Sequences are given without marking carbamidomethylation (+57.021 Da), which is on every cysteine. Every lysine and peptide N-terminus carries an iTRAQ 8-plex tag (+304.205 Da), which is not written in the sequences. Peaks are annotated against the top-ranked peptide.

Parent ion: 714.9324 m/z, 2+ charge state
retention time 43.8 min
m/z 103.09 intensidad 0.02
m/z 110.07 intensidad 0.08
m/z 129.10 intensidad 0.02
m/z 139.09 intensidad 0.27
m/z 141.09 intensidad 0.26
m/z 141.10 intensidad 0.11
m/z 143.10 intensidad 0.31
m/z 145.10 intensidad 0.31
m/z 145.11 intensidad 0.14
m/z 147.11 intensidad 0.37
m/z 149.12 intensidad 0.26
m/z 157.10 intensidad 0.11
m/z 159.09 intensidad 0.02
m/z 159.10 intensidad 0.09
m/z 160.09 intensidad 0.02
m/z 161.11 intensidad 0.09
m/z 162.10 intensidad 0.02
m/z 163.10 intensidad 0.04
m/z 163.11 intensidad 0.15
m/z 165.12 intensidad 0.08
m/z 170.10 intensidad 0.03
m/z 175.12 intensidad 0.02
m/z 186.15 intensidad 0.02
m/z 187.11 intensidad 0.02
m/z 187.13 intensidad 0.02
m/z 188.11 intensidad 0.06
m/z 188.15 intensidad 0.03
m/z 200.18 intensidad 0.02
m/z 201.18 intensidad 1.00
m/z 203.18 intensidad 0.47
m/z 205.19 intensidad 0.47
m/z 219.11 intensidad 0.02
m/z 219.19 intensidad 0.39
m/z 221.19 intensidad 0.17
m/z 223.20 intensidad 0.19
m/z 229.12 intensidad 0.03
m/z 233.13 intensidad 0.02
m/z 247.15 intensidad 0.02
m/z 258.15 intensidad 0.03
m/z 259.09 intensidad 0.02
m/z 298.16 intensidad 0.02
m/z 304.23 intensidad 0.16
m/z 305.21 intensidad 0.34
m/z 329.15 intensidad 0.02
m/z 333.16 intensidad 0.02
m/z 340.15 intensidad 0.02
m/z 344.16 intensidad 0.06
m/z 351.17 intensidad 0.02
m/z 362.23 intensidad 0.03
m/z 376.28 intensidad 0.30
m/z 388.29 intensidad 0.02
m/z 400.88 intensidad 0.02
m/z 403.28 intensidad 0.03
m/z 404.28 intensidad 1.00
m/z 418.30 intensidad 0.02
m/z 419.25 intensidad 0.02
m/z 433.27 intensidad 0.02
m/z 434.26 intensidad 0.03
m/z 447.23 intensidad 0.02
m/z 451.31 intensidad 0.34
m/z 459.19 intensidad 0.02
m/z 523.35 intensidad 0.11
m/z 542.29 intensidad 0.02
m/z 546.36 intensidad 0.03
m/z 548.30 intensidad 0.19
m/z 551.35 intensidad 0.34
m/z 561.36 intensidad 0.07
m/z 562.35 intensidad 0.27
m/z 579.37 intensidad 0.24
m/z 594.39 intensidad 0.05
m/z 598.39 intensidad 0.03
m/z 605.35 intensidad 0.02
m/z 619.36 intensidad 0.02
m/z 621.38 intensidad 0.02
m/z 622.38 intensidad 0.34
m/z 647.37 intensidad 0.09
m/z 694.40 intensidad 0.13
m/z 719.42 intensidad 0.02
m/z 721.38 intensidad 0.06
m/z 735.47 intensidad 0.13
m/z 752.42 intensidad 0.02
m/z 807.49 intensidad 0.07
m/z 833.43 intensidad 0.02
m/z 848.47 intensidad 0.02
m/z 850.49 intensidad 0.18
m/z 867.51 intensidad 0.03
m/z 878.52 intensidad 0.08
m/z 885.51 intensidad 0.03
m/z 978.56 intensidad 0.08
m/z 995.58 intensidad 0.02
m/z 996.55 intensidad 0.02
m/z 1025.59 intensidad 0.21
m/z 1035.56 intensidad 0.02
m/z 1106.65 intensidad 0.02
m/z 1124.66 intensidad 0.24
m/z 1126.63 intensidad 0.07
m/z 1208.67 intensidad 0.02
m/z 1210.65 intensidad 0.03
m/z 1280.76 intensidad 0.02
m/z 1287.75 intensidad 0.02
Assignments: 305.21 cleaved tag | 376.28 a1 | 404.28 b1 | 451.31 y1 | 523.35 a2 | 551.35 b2 | 561.36 y2-H2O | 562.35 y2-NH3 | 579.37 y2 | 594.39 a3 | 622.38 b3 | 694.40 y3 | 735.47 b4 | 807.49 y4 | 850.49 b5 | 878.52 y5 | 978.56 b6 | 1025.59 y6
Peptide matches:
1) VFALDQK: 0.99
Formula: C52[13C]14H109N15[15N]2O17; Theoretical neutral mass: 1427.8598 Da; Explained intensity: 36%; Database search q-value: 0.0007; Neutral mass: 1427.850 Da; Order not shown by the fragments: none

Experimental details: Organism of origin: Homo sapiens. Conditions of this sample: material: uterosacral ligament connective tissue. Digestion of the proteins employed trypsin. Instrument used: Q Exactive.